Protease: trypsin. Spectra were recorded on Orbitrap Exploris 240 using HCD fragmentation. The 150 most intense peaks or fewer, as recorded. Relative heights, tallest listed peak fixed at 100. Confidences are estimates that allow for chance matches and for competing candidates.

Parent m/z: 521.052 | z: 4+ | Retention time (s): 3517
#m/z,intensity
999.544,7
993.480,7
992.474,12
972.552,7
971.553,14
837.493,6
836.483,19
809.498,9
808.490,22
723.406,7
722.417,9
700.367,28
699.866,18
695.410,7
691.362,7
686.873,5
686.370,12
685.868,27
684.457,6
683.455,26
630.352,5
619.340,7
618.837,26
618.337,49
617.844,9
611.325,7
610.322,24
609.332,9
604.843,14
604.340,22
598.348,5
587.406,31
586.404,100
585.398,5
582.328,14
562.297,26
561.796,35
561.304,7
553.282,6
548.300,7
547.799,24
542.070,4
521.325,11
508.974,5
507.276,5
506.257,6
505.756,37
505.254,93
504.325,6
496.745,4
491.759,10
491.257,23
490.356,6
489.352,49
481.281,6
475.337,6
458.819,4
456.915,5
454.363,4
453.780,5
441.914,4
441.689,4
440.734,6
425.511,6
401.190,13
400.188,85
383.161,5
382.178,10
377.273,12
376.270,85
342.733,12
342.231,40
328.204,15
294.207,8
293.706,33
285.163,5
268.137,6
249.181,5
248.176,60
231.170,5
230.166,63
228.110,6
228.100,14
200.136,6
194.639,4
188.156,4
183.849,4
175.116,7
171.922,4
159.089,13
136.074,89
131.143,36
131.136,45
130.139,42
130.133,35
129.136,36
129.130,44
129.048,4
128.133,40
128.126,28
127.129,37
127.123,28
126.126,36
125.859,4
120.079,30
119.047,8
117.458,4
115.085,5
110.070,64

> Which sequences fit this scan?
QRDPRLNEILYPPLK[TMT6plex]
Certainty: very high, 98%
Next best: nothing close

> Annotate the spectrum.
376.270 y1 | 489.352 y2 | 586.404 y3 | 293.706 y3^2 | 683.455 y4 | 342.231 y4^2 | 285.163 b2 | 400.188 b3 | 440.734 b7^2 | 505.254 b8^2 | 561.796 b9^2 | 618.337 b10^2 | 699.866 b11^2 | 268.137 b2-NH3 | 382.178 b3-H2O | 383.161 b3-NH3 | 992.474 b8-NH3 | 496.745 b8-NH3^2 | 553.282 b9-NH3^2 | 609.332 b10-H2O^2 | 481.281 int PRLN | 610.322 int PRLNE | 723.406 int PRLNEI | 136.074 immonium Y | 230.166 whole tag | 126.126 reporter ion | 127.123 reporter ion | 127.129 reporter ion | 128.126 reporter ion | 128.133 reporter ion | 129.130 reporter ion | 129.136 reporter ion | 130.133 reporter ion | 130.139 reporter ion | 131.136 reporter ion | 131.143 reporter ion | 231.170 whole tag+i | 294.207 y3^2+i | 342.733 y4^2+i | 377.273 y1+i | 401.190 b3+i | 490.356 y2+i | 505.756 b8^2+i | 506.257 b8^2+2i | 562.297 b9^2+i | 587.406 y3+i | 611.325 int PRLNE+i | 618.837 b10^2+i | 619.340 b10^2+2i | 684.457 y4+i | 700.367 b11^2+i | 993.480 b8-NH3+i

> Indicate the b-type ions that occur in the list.
b2, b3, b7, b8, b9, b10 and b11.